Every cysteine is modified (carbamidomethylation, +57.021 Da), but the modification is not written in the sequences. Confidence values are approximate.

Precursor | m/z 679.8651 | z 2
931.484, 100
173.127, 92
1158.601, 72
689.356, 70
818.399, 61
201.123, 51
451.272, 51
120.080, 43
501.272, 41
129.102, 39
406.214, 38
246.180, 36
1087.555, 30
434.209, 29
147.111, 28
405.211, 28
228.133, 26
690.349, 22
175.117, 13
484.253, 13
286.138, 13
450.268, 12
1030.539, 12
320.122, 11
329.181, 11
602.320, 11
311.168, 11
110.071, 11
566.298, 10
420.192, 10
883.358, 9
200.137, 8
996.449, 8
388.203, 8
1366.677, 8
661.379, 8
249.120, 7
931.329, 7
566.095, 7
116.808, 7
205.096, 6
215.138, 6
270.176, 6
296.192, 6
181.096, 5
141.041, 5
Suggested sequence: TVAGVLESTPTQR [very high]
Modified residues: none | Precursor mass error: -3.3 ppm | Share of listed intensity explained: 57% | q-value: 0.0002 | Neutral mass: 1357.716 Da
Assigned peaks: 173.127 -> a2; 175.117 -> y1; 201.123 -> b2; 228.133 -> VAG internal; 286.138 -> STP internal; 311.168 -> b4-18; 329.181 -> b4; 484.253 -> y4-17; 501.272 -> y4; 602.320 -> y5; 689.356 -> y6; 818.399 -> y7; 931.484 -> y8; 1030.539 -> y9; 1087.555 -> y10; 1158.601 -> y11

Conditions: Material from Mytilus edulis was analysed. Recorded for this sample: material: digestive gland mitochondria; extract: phosphoprotein enrichment; treatment: hypoxia-reoxygenation (10 min anoxia, 15 min reoxygenation). Protease for the digest: trypsin. Instrument for these spectra: Q Exactive.